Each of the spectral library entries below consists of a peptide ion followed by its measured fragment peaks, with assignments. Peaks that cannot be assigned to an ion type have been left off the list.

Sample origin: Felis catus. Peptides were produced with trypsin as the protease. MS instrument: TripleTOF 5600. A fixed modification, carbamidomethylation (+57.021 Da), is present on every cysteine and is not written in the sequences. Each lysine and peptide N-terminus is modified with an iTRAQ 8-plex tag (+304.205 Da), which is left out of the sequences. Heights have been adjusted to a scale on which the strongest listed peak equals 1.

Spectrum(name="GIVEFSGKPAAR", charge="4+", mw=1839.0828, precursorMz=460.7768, mass_to_charge=np.array([158.090, 175.118, 229.118, 240.134, 317.195, 362.232, 397.219, 414.248, 447.324, 475.321, 574.390, 577.360, 703.438, 990.598, 1137.679, 1266.732]), abundance=np.array([0.05, 0.19, 0.07, 0.08, 0.06, 1.00, 0.16, 0.50, 0.37, 0.71, 0.16, 0.07, 0.14, 0.12, 0.09, 0.06]), ion=["y1-NH3", "y1", "int VE", "int PAA", "y3", "b1", "y4-NH3", "y4", "a2", "b2", "b3", "int SGK", "b4", "y7", "y8", "y9"])
Conf.: 0.99

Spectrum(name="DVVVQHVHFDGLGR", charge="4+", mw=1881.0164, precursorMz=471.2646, mass_to_charge=np.array([110.071, 158.091, 175.119, 215.114, 232.145, 263.102, 266.125, 285.136, 305.213, 320.122, 365.194, 400.161, 402.245, 420.235, 491.323, 519.303, 590.377, 618.368, 664.342, 801.404, 1037.511]), abundance=np.array([0.38, 0.07, 0.09, 0.08, 0.03, 0.03, 0.05, 0.10, 0.04, 0.05, 0.12, 0.05, 0.34, 1.00, 0.05, 0.25, 0.03, 0.04, 0.10, 0.26, 0.04]), ion=["imm. H", "y1-NH3", "y1", "y2-NH3", "y2", "int FD", "int QH", "int HF", "cleaved tag", "int FDG", "int VQH", "int HFD", "y4", "b1", "a2", "b2", "a3", "b3", "y6", "y7", "y9"])
Conf.: 0.90

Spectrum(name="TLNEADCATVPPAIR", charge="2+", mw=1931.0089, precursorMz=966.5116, mass_to_charge=np.array([175.119, 406.259, 536.319, 553.347, 633.381, 948.489, 957.504, 984.546, 1170.582, 1299.623, 1361.670, 1379.678, 1413.688]), abundance=np.array([0.25, 0.16, 0.21, 1.00, 0.15, 0.11, 0.12, 0.27, 0.13, 0.11, 0.10, 0.26, 0.15]), ion=["y1", "b1", "y5-NH3", "y5", "b3", "b6", "parent-H2O++", "y9", "y11", "y12", "b10-H2O", "b10", "y13"])
Conf.: 0.99

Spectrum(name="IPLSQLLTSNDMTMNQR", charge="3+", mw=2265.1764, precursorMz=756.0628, mass_to_charge=np.array([175.118, 183.150, 211.142, 215.137, 216.095, 286.152, 305.211, 329.181, 390.301, 400.201, 417.217, 418.152, 418.293, 426.234, 515.346, 548.257, 628.436, 649.306, 715.470, 780.346, 815.523, 825.504, 843.522, 895.374, 956.610, 992.378, 1009.422, 1096.450, 1180.461, 1197.500, 1310.562, 1423.659]), abundance=np.array([0.10, 0.06, 0.07, 0.03, 0.03, 0.03, 0.10, 0.04, 0.08, 0.04, 0.06, 0.03, 1.00, 0.04, 0.08, 0.05, 0.09, 0.12, 0.05, 0.13, 0.04, 0.07, 0.14, 0.08, 0.08, 0.03, 0.07, 0.10, 0.04, 0.10, 0.08, 0.03]), ion=["y1", "int PL-CO", "int PL", "int LT", "int SQ", "y2-NH3", "cleaved tag", "int LSQ", "a1", "y3-NH3", "y3", "int TSND", "b1", "int PLSQ", "b2", "y4", "b3", "y5", "b4", "y6", "a5", "b5-H2O", "b5", "y7", "b6", "y8-NH3", "y8", "y9", "y10-NH3", "y10", "y11", "y12"])
Conf.: 0.99

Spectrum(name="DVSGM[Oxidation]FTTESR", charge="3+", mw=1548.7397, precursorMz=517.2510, mass_to_charge=np.array([175.120, 262.149, 420.236, 475.211, 491.312, 492.240, 519.302, 575.283, 606.333, 645.344, 663.358, 740.353, 810.396, 880.417]), abundance=np.array([1.00, 0.50, 0.80, 0.23, 0.19, 0.34, 0.55, 0.26, 0.23, 0.20, 0.75, 0.45, 0.30, 0.19]), ion=["y1", "y2", "b1", "y4-NH3", "a2", "y4", "b2", "y5-H2O", "b3", "b4-H2O", "b4", "y6", "b5", "y8-CH4SO"])
Conf.: 0.99

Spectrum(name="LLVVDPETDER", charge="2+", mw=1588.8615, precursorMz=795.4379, mass_to_charge=np.array([175.120, 287.138, 304.162, 390.305, 418.293, 443.179, 520.237, 531.380, 630.457, 729.318, 729.512, 746.334, 844.550, 861.341, 960.417, 1059.510, 1172.589, 1286.694, 1589.873]), abundance=np.array([0.10, 0.03, 0.34, 0.03, 0.32, 0.02, 0.05, 0.17, 0.07, 0.02, 0.05, 1.00, 0.24, 0.04, 0.07, 0.10, 0.17, 0.08, 0.56]), ion=["y1", "y2-NH3", "y2", "a1", "b1", "int DPET", "y4", "b2", "b3", "y6-NH3", "b4", "y6", "b5", "y7", "y8", "y9", "y10", "b9", "parent"])
Conf.: 0.99